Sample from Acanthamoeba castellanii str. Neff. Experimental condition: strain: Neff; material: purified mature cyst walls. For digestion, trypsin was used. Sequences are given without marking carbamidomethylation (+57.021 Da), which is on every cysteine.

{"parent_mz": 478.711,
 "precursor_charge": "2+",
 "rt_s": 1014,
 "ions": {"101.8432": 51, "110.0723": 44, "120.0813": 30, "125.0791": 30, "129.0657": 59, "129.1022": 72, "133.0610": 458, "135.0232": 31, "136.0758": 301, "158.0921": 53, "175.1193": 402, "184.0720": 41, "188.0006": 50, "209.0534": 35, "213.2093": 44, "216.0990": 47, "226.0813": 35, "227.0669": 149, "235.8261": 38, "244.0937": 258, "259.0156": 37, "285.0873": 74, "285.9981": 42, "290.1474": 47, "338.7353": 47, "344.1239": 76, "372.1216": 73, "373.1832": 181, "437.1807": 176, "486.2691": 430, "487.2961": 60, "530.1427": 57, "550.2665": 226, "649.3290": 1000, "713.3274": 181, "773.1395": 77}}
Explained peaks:
- 175.1193: y1
- 290.1474: y2
- 437.1807: y3
- 550.2665: y4
- 713.3274: y5
- 244.0937: b2
- 158.0921: y1-NH3
- 373.1832: y3-CH4SO
- 486.2691: y4-CH4SO
- 649.3290: y5-CH4SO
- 226.0813: b2-H2O
- 227.0669: b2-NH3
- 216.0990: a2
- 136.0758: Imm-Y
Call: DQYLM[Oxidation]DR
How sure: 0.99
Calculated monoisotopic mass: 955.4069 Da | Share of listed intensity explained: 70% | Backbone bonds with an ion: 5 of 6 | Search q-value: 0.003 | From protein: Hsp20/alpha crystallin superfamily protein (ACA1_209250, L8GZP5) | Protein positions: 35-41 | Neutral mass: 955.407 Da | Stretches of unproven order: D1-Q2